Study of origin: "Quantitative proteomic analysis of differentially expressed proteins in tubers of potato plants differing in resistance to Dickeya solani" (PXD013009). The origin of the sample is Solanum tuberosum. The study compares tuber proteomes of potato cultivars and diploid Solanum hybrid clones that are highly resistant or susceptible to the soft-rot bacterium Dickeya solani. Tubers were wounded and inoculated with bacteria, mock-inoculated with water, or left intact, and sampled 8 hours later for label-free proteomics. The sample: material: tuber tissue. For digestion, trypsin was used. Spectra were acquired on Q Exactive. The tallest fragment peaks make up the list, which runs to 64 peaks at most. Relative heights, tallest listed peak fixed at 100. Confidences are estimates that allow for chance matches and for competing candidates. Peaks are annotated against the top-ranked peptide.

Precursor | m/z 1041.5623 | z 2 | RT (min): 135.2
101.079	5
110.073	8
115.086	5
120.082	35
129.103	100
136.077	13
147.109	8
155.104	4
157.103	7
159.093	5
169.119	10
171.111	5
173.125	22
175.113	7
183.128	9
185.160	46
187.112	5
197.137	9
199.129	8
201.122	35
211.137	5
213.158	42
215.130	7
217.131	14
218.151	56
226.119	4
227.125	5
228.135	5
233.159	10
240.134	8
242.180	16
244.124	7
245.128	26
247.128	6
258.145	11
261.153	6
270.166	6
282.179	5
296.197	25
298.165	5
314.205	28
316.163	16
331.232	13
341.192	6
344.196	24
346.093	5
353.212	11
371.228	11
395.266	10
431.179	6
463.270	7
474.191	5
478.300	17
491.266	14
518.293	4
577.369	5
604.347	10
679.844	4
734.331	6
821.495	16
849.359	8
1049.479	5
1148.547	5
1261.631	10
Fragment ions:
218.151	y2 +KA
331.232	y3 +I
478.300	y4 +F
577.369	y5 +V
821.495	y7 +PF
213.158	b2 +LV
314.205	b3 +T
1148.547	b10
1261.631	b11 +I
679.844	b12^2 +P
201.122	y2-NH3
296.197	b3-H2O
395.266	b4-H2O
344.196	internal PFV
431.179	internal TVDD
491.266	internal PFVF
604.347	internal PFVFI
120.082	imm F
Candidates, best first:
1. LVTVDDDKDFIPFVFIKA (weak, 50%)
2. LVTVDDDKDFLPFVFIKA (weak, 50%)
Precursor neutral mass: 2081.110 Da